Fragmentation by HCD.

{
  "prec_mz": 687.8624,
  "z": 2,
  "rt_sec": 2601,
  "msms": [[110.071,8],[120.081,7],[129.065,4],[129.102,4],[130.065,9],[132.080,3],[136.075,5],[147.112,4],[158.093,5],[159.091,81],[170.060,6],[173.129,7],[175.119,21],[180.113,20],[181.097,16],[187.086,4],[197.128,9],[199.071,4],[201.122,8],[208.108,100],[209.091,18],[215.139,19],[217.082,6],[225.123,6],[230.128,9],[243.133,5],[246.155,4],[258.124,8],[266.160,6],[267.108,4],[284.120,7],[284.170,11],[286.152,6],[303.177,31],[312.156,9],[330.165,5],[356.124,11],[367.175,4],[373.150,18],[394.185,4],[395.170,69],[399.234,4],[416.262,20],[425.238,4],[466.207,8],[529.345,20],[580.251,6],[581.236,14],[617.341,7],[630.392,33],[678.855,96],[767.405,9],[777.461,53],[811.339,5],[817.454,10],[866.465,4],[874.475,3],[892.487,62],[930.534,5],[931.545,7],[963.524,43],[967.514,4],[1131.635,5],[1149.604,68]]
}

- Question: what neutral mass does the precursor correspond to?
  The value is 1373.710 Da, the product of (m/z − 1.00728) and 2.

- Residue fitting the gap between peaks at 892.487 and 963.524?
  The spacing comes out at 71.037. That corresponds to alanine (A), residue mass 71.037.

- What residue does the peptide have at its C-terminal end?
  R, arginine.

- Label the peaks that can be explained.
  F immonium (120.081), internal GA (129.065), y1-NH3 (158.093), W immonium (159.091), y1 (175.119), internal TL-H2O (197.128), b2-H2O (208.108), b2-NH3 (209.091), internal TL (215.139), internal WA-CO (230.128), y2 (246.155), internal WA (258.124), y3-NH3 (286.152), y3 (303.177), internal WAD (373.150), b3-H2O (394.185), b3-NH3 (395.170), y4-NH3 (399.234), y4 (416.262), b4-NH3 (466.207), y5 (529.345), b5-H2O (580.251), b5-NH3 (581.236), y6 (630.392), prec-H2O^2 (678.855), y7 (777.461), y8-H2O (874.475), y8 (892.487), y9 (963.524), y10 (1149.604)

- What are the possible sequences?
  1. QPWADFTLLGAR, confident